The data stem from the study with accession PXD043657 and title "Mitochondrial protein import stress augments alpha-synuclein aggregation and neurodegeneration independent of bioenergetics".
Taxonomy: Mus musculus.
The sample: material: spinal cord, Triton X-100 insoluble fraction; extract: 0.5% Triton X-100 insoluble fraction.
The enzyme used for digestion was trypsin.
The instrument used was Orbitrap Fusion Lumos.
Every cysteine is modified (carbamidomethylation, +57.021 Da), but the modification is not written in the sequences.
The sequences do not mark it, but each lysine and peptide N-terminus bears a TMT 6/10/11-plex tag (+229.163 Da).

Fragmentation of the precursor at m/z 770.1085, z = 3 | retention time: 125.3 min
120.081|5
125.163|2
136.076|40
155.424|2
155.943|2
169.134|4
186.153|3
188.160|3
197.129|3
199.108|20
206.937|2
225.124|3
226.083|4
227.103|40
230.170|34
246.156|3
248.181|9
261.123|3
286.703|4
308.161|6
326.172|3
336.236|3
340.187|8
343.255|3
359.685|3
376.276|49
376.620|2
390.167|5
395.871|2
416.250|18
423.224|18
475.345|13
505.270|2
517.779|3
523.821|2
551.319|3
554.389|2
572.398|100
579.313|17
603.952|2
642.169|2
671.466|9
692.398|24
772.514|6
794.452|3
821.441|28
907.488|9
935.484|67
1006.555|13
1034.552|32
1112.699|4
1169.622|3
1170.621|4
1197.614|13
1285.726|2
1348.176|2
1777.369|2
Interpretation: WYLENVYPELTVPVK - 99%
Mods: only the fixed ones
Formula: C106[13C]8H172N20[15N]2O28
Theoretical neutral mass: 2307.2921 Da
Precursor mass error: +5.0 ppm
Protein match: Polypeptide N-acetylgalactosaminyltransferase 16 (Galnt16, Q9JJ61)
Location: 414-428
Protein's organism: Mus musculus
Neutral mass: 2307.304 Da
Order not shown by the fragments: P8-L10
Marked peaks:
120.081|5 <none>
125.163|2 <none>
136.076|40 <Y immonium>
155.424|2 <none>
155.943|2 <none>
169.134|4 <internal-VP-CO>
186.153|3 <none>
188.160|3 <none>
197.129|3 <internal-VP>
199.108|20 <internal-PE-CO>
206.937|2 <none>
225.124|3 <none>
226.083|4 <none>
227.103|40 <internal-PE>
230.170|34 <intact tag>
246.156|3 <none>
248.181|9 <none>
261.123|3 <internal-YP>
286.703|4 <y3++>
308.161|6 <none>
326.172|3 <none>
336.236|3 <y4++>
340.187|8 <internal-PEL>
343.255|3 <none>
359.685|3 <none>
376.276|49 <y1>
376.620|2 <none>
390.167|5 <internal-YPE>
395.871|2 <none>
416.250|18 <b1>
423.224|18 <none>
475.345|13 <y2>
505.270|2 <none>
517.779|3 <none>
523.821|2 <none>
551.319|3 <a2>
554.389|2 <y3-H2O>
572.398|100 <y3>
579.313|17 <b2>
603.952|2 <none>
642.169|2 <none>
671.466|9 <y4>
692.398|24 <b3>
772.514|6 <y5>
794.452|3 <none>
821.441|28 <b4>
907.488|9 <a5>
935.484|67 <b5>
1006.555|13 <a6>
1034.552|32 <b6>
1112.699|4 <none>
1169.622|3 <a7>
1170.621|4 <a7 M+1>
1197.614|13 <b7>
1285.726|2 <none>
1348.176|2 <none>
1777.369|2 <none>